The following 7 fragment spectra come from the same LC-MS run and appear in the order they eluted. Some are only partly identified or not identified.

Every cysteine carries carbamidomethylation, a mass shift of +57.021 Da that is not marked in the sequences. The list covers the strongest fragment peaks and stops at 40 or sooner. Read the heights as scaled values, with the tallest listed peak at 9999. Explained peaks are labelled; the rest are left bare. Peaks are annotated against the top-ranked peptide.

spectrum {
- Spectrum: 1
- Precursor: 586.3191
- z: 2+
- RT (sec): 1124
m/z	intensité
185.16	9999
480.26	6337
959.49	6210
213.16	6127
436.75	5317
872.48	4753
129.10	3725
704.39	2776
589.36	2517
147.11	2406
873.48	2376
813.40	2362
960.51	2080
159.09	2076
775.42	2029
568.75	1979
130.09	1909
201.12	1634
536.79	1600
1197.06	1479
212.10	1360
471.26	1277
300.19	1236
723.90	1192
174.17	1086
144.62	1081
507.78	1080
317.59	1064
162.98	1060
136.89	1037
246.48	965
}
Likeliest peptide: unidentified

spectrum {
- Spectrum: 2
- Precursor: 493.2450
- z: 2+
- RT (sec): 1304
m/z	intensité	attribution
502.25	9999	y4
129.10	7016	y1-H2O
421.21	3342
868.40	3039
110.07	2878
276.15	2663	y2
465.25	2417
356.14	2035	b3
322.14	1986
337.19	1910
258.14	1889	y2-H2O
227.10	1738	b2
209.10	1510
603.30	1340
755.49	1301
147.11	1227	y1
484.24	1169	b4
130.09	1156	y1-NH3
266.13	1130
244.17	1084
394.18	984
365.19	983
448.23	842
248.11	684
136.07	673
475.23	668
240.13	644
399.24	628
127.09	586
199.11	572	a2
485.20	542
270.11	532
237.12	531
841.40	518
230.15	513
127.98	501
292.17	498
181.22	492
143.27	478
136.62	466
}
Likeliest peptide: PEEKEPEK (moderate, 65%)

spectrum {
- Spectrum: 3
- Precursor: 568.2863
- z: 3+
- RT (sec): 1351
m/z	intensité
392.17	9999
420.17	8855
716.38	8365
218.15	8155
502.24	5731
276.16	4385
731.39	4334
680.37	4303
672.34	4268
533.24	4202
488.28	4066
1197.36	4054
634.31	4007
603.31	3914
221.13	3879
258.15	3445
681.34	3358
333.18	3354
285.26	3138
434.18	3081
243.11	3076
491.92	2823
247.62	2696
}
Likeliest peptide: unassigned

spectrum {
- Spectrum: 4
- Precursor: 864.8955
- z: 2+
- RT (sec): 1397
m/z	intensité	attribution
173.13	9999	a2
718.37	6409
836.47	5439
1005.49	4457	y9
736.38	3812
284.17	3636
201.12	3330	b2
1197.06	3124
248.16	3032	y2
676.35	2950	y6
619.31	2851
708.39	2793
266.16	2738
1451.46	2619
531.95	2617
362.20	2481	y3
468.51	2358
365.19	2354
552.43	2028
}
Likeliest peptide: SIYDNMNSQSNLNTK (high, 90%)

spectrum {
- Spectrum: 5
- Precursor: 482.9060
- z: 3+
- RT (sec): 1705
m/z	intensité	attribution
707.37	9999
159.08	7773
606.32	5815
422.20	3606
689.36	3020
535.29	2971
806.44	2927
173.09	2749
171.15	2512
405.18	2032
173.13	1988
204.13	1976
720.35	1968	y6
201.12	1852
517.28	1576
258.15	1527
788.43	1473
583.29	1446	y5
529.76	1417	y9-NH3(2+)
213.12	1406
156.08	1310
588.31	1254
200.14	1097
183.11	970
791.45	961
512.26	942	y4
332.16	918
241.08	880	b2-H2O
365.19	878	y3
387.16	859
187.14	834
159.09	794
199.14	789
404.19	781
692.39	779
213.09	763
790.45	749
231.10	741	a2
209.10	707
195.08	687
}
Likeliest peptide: EELQNIHAFSMK (high, 90%)

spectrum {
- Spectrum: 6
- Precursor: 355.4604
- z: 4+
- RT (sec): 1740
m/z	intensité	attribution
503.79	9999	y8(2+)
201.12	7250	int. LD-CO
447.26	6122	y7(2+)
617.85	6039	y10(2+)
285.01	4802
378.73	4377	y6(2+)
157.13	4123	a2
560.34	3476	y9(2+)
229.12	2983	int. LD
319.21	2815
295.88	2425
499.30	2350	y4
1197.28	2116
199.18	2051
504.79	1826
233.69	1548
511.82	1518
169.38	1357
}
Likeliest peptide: ALDILHTRPLNR (very high, 99%)

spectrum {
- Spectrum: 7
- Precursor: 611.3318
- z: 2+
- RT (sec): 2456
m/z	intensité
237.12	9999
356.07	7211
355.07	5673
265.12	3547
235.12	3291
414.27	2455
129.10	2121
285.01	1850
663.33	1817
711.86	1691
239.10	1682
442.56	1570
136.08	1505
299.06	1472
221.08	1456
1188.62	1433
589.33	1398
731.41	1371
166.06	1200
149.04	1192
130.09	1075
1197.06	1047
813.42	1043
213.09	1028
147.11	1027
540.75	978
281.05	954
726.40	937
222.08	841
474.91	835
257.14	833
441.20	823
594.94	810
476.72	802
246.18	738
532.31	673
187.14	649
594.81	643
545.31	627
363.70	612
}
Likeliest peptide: unidentified

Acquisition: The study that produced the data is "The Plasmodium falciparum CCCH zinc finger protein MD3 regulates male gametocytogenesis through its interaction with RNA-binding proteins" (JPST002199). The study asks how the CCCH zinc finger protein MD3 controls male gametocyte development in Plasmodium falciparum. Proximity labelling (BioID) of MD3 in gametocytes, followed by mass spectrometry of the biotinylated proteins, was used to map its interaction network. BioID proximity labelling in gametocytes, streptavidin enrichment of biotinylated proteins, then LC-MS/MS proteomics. Sample details: organism: Plasmodium falciparum. Peptides were produced with trypsin as the protease. Fragmentation technique: HCD.